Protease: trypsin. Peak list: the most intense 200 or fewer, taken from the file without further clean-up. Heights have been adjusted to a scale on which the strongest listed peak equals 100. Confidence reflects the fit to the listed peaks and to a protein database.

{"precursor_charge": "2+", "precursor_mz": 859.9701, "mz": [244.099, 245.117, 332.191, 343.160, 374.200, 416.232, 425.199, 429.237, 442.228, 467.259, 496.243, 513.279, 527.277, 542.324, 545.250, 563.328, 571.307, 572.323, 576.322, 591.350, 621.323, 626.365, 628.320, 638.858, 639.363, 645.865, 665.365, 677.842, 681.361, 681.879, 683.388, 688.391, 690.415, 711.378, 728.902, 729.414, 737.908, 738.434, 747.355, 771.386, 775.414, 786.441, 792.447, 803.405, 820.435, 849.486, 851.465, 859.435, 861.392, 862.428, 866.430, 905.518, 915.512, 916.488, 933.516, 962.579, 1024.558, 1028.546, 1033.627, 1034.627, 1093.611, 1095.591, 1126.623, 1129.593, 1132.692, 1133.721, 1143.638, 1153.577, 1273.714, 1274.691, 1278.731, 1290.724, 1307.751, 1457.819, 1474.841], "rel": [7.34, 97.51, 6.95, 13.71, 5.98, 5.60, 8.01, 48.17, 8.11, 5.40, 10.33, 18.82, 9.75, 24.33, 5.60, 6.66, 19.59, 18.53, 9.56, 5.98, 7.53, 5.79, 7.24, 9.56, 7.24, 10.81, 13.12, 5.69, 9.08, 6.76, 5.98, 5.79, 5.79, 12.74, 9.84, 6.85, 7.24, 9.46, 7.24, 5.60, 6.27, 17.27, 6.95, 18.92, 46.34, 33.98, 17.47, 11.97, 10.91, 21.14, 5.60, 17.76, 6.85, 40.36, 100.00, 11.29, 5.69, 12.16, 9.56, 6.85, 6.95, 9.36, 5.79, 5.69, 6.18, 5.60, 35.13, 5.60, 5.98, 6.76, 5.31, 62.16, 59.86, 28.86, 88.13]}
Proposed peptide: QDVVALGHLPLFK(+56.03)PE
Conf.: probable
Calculated monoisotopic mass: 1717.9403 Da; Error: -8.5 ppm; Share of listed intensity explained: 61%; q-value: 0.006; Neutral mass: 1717.926 Da
Identified fragments: 245.117 y2, 343.160 b3, 425.199 b4-NH3, 429.237 y3, 442.228 b4, 467.259 b9^2, 496.243 b5-NH3, 563.328 b11-H2O^2, 572.323 b11^2, 645.865 b12^2, 665.365 b7-H2O, 729.414 b13-NH3^2, 738.434 y13^2, 786.441 y6, 803.405 b8-NH3, 820.435 b8, 851.465 precursor-NH3^2, 905.518 a9, 915.512 b9-H2O, 916.488 b9-NH3, 933.516 b9, 1093.611 y9, 1126.623 b11-NH3, 1143.638 b11, 1273.714 b12-NH3, 1290.724 b12, 1457.819 b13-NH3, 1474.841 b13